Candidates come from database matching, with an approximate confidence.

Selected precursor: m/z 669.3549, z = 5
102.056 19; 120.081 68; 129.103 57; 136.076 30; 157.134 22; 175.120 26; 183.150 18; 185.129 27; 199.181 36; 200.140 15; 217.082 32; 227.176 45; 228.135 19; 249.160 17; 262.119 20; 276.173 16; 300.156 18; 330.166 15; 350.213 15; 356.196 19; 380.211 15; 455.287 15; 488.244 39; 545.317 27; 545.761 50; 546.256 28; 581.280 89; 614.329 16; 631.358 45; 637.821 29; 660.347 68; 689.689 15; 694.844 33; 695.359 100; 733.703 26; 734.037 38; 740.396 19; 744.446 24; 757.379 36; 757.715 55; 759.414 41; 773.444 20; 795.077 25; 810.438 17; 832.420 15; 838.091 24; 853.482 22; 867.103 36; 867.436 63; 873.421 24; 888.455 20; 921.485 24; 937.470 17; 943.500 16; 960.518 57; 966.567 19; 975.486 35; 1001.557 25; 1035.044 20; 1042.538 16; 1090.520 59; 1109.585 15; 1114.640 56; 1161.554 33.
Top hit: FKINQLSELADPLKDELNLADSEVDNQKR [very high, 99%]
Mods: none
Chemical formula: C144H236N40O51
Precursor error: +8.3 ppm
Matched intensity: 75%
Protein match: Structural maintenance of chromosomes protein 6 (SMC6, Q96SB8)
Residues: 785-813
Neutral mass: 3341.738 Da
Fragment annotation: y1+ 175.12, y4+ 545.32, y5+ 660.35, y6+ 759.41, y6++ 380.21, y7+ 888.46, y8+ 975.49, y8++ 488.24, y9+ 1090.52, y9++ 545.76, y10+ 1161.55, y10++ 581.28, y11++ 637.82, y12++ 694.84, y15++ 873.42, y16++ 937.47, y18++ 1042.54, y18+++ 695.36, y19+++ 733.70, y20+++ 757.38, y21+++ 795.08, y22+++ 838.09, y23+++ 867.10, b2+ 276.17, b5+ 631.36, b6+ 744.45, b8+ 960.52, b16++ 921.49, b18++ 1035.04, b5-NH3+ 614.33, b8-NH3+ 943.50, int. LA-CO 157.13, int. LA 185.13, int. IN-CO 200.14, int. SE 217.08, int. IN 228.14, int. LAD 300.16, int. LSE 330.17, int. INQ 356.20, Imm-E 102.06, Imm-F 120.08, y19+++ M+1 734.04, y20+++ M+1 757.72, y23+++ M+1 867.44

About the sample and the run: The sample is from Homo sapiens. Conditions of this sample: extract: whole proteome; method: triplex SILAC (light/medium/heavy), basic reversed-phase fractionation, Q Exactive; silac mix: light DMSO, medium lenalidomide 1 uM, heavy lenalidomide 10 uM; fraction: 12. Digestion: trypsin. Peptides were fragmented with HCD.